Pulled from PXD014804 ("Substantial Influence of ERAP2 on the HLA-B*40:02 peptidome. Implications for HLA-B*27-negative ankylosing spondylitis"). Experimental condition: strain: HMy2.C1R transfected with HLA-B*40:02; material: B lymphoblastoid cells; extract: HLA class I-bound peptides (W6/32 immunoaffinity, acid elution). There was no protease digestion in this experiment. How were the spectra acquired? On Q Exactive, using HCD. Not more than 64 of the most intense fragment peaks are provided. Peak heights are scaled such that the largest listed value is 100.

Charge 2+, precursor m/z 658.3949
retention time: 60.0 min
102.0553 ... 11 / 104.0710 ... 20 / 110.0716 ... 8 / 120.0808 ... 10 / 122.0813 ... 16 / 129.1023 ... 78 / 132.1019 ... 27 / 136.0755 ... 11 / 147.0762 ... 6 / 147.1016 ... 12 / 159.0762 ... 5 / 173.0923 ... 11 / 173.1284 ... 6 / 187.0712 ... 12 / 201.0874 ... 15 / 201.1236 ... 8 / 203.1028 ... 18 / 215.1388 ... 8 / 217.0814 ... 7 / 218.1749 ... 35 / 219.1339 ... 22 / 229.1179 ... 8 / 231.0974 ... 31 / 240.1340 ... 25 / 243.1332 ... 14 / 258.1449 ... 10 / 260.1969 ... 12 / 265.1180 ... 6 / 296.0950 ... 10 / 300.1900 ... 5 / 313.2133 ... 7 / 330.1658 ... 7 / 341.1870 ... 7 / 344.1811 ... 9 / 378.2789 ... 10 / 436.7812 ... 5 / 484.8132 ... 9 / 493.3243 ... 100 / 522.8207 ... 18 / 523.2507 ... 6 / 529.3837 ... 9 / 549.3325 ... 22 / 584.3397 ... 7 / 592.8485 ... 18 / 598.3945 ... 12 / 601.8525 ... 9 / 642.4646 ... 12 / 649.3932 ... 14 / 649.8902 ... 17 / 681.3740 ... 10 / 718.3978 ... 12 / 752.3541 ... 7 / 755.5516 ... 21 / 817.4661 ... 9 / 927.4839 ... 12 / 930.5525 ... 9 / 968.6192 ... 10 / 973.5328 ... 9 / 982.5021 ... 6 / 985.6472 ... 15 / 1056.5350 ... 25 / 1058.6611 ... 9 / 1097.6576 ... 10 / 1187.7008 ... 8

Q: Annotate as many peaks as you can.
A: 132.1019: y1 +L, 219.1339: y2 +S, 718.3978: y6, 817.4661: y7 +V, 930.5525: y8 +L, 1187.7008: y10 +EK, 258.1449: b2 +KE, 598.3945: b5 +KLV, 968.6192: b8 +KEI, 484.8132: b8²⁺, 1097.6576: b9 +E, 549.3325: b9²⁺, 592.8485: b10²⁺ +S, 201.1236: y2-H2O, 330.1658: y3-H2O, 240.1340: b2-H2O, 584.3397: b10-NH3²⁺, 649.3932: parent-H2O²⁺, 102.0553: immonium E, 649.8902: parent-H2O²⁺ M+1

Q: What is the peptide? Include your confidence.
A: KEKLVKEIESL (confidence 99%)